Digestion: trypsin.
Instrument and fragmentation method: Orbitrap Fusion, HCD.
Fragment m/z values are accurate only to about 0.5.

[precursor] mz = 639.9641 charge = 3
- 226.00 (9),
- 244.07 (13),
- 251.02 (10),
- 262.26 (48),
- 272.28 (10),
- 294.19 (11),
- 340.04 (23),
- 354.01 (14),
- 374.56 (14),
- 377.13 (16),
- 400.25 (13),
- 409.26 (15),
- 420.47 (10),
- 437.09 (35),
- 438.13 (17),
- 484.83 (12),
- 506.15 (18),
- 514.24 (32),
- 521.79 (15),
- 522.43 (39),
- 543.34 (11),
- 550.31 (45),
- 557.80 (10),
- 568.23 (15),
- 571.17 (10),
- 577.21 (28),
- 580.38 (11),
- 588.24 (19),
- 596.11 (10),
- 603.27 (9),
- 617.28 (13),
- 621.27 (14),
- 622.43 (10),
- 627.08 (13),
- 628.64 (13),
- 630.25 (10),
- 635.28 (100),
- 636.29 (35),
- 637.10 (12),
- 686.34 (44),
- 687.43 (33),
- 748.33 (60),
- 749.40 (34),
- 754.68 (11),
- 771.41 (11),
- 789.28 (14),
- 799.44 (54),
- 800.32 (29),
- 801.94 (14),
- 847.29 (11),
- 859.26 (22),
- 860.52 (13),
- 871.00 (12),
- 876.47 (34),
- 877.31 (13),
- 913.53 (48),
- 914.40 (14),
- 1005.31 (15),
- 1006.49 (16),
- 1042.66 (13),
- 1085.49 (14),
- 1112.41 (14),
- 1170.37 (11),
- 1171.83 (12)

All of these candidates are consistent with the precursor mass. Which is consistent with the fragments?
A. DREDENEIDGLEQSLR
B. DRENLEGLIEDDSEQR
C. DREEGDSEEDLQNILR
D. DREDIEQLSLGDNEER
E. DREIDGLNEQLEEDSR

DREIDGLNEQLEEDSR, candidate E.

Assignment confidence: secure, 99%
Peak assignments: 244.07: a2 or y2-18; 262.26: y2; 272.28: b2; 377.13: y3; 400.25: b7^2; 506.15: y4; 514.24: b4; 521.79: b9^2; 617.28: y5-18 or y10^2; 635.28: y5; 636.29: y5 M+1; 686.34: b6; 748.33: y6; 749.40: y6 M+1; 771.41: b13^2 or a7; 799.44: b7; 800.32: b7 M+1; 876.47: y7; 877.31: y7 M+1; 913.53: b8; 914.40: b8 M+1; 1005.31: y8; 1042.66: b9; 1170.37: b10